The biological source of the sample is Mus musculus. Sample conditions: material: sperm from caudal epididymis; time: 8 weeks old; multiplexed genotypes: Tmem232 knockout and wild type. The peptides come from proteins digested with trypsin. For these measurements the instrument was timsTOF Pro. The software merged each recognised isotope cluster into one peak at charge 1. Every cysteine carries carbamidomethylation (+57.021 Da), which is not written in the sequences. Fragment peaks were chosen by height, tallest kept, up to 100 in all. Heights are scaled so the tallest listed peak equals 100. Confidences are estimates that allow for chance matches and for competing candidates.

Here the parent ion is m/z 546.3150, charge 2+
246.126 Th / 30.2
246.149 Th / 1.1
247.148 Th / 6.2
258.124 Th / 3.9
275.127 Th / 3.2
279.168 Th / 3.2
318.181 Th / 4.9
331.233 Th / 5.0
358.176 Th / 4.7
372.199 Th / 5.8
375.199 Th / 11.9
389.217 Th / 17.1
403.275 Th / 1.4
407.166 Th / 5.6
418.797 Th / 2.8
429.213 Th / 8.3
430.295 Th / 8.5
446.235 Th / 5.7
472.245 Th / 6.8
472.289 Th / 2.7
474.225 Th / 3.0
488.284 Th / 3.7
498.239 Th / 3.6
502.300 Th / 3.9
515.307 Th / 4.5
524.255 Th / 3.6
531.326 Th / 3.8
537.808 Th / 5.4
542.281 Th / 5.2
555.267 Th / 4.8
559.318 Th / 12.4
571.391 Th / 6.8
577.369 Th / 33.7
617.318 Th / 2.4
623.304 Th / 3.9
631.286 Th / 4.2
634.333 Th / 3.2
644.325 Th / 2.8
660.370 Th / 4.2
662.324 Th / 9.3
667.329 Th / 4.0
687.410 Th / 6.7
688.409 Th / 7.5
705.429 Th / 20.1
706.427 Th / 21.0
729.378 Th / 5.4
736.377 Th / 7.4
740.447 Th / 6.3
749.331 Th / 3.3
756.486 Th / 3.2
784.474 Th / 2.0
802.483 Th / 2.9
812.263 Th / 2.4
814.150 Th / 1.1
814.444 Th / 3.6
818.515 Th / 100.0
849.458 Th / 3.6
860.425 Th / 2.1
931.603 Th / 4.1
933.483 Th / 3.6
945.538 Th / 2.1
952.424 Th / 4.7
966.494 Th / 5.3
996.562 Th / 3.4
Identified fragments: y3 (331.233); y4 (430.295); y5 (577.369); y6 (705.429); y7 (818.515); y8 (931.603); b5 (662.324); b8 (945.538); y6-NH3 (688.409); b4-NH3 (498.239); b5-H2O (644.325); b7-H2O (814.444); a2 (246.126); a5 (634.333); parent-NH3++ (537.808); int FVA (318.181); int QFV (375.199); int LQF (389.217); int LQFV (488.284); int ILQF (502.300)
Potential peptides:
1) CILQFVAIK (very high, 99%)
Error: -5.0 ppm | Cleavages seen: 7 of 8 | Source protein: ADP-ribose pyrophosphatase, mitochondrial (Nudt9, Q8BVU5) | Residues: 195-203 | Organism: Mus musculus | Residues whose order the peaks leave open: A7-I8